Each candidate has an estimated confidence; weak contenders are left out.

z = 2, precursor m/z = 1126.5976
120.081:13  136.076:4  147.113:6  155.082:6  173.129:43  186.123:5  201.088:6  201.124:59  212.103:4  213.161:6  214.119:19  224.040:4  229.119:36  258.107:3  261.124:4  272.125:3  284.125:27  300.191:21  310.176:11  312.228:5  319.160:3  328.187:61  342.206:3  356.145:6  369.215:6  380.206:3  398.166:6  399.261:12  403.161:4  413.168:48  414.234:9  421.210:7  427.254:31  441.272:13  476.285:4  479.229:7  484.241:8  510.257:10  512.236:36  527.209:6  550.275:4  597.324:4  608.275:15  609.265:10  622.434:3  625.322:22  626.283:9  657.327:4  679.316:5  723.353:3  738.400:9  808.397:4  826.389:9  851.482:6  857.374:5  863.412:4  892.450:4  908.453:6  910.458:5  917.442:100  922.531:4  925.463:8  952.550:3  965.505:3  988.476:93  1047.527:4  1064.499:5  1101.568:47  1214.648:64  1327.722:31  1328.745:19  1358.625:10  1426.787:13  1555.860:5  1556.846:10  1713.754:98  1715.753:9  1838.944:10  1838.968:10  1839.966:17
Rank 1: SIVNPGEEVIILAPYFAEYK [secure, 99%]
Chemical formula: C107H162N22O31 | Theoretical neutral mass: 2251.1776 Da | Protein's organism: Bacillus subtilis | Order not fixed by the main ion series: S1-I2, P5-E7, P14-Y15, A17-E18
Peak annotations:
- 120.081: Imm-F
- 136.076: Imm-Y
- 147.113: y1
- 155.082: int. PG
- 173.129: a2
- 186.123: int. VN-CO
- 201.088: int. AE
- 201.124: b2
- 212.103: int. NP
- 213.161: int. IV
- 214.119: int. VN
- 229.119: int. EV
- 261.124: int. PY
- 284.125: int. PGE
- 300.191: b3
- 310.176: y2
- 398.166: int. NPGE
- 413.168: int. PGEE
- 414.234: b4
- 421.210: y3-H2O
- 479.229: int. APYF
- 510.257: y4
- 512.236: int. PGEEV
- 608.275: int. PYFAE
- 625.322: int. PGEEVI
- 657.327: y5
- 808.397: b8-H2O
- 826.389: b8
- 908.453: b9-NH3
- 917.442: y7
- 925.463: b9
- 988.476: y8
- 1101.568: y9
- 1214.648: y10
- 1327.722: y11
- 1426.787: y12
- 1555.860: y13
- 1838.968: y16
- 1839.966: y16 iso1

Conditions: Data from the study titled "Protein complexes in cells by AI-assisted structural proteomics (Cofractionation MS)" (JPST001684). The material is from Bacillus subtilis subsp. subtilis str. 168. Recorded for this sample: strain: 168. Proteins were digested with trypsin. Run on Q Exactive.